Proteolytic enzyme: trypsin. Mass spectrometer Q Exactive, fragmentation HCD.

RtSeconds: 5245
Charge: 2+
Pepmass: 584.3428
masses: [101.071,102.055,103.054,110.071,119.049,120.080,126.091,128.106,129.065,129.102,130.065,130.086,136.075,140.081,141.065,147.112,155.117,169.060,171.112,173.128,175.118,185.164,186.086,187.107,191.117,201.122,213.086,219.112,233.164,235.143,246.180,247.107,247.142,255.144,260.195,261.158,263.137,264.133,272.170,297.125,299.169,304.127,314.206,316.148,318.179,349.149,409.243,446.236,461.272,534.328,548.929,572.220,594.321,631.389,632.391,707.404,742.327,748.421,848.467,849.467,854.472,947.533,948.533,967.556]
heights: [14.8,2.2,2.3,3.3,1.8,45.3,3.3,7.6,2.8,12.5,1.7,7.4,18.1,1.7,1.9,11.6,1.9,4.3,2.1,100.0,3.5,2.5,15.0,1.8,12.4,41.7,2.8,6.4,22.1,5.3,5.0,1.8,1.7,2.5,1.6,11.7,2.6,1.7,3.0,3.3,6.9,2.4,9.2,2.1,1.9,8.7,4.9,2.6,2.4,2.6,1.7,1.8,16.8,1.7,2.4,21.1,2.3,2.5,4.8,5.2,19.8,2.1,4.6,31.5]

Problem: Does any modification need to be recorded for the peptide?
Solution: No.

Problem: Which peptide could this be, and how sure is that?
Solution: TVLFIGQYVK
ID confidence: 95%
Other candidates: n/a

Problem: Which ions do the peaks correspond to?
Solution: {"y1+": 147.11, "y2+": 246.18, "y3+": 409.24, "y5+": 594.32, "y6+": 707.40, "y7+": 854.47, "y8+": 967.56, "b2+": 201.12, "b3+": 314.21, "b4+": 461.27, "y1-H2O+": 129.10, "y1-NH3+": 130.09, "a2+": 173.13, "int(IG)": 171.11, "int(GQ)": 186.09, "int(LF-CO)": 233.16, "int(YV-CO)": 235.14, "int(LF)": 261.16, "int(YV)": 263.14, "int(IGQ)": 299.17, "int(FIG)": 318.18, "int(GQY)": 349.15, "int(FIGQ)": 446.24, "immonium Q": 101.07, "immonium F": 120.08, "immonium Y": 136.08}

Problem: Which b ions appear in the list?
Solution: b2, b3 and b4.

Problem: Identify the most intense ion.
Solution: mz=173.128; ion=a2+; description=the first 2 residues (TV), charge 1+, minus CO

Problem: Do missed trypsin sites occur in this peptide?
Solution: No site was missed.

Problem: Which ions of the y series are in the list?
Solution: y1, y2, y3, y5, y6, y7 and y8.